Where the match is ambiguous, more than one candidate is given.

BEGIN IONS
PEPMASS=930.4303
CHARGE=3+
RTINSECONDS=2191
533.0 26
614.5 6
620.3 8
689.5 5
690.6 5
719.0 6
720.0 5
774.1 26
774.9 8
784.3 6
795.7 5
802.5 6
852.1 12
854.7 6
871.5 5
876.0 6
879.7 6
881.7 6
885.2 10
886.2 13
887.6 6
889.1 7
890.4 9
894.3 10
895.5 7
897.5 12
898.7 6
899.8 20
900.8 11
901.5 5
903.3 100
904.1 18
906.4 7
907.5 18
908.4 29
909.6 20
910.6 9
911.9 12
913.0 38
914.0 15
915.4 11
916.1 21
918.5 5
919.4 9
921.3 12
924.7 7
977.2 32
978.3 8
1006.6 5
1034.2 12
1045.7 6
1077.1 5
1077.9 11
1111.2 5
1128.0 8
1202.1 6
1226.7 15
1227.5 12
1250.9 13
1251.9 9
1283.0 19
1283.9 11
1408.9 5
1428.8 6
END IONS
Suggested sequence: QPYM[Oxidation]TSISYRPAC[Trioxidation]YRPC[Carbamidomethyl]YSILR, 0.85 / none of these, 0.15
Modified residues: oxidation on M4, trioxidation on C13 and carbamidomethylation on C17
Calculated mass: 2788.2771 Da
Backbone bonds with an ion: 9 of 21
Protein's organism: Homo sapiens
Precursor neutral mass: 2788.269 Da
Residues whose order the peaks leave open: Q1-P2, Y3-M4, S6-I7, S8-Y9, P11-C13, P16-R22
Marked peaks: 533.0: y8^2, 614.5: y9^2, 620.3: b5-NH3, 774.1: y12^2, 852.1: y13^2, 890.4: y7-H2O, 906.4: b8-H2O, 907.5: b8-NH3, 908.4: y7, 909.6: y7+i, 977.2: y15^2, 1077.1: y17^2, 1128.0: y18^2, 1283.0: y20^2

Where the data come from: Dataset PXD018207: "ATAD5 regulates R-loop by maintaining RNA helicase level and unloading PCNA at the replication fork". Sample from Homo sapiens. The enzyme used for digestion was trypsin. Recorded with CID fragmentation (instrument: Orbitrap Fusion Lumos). Fragment tolerance: 0.5 m/z.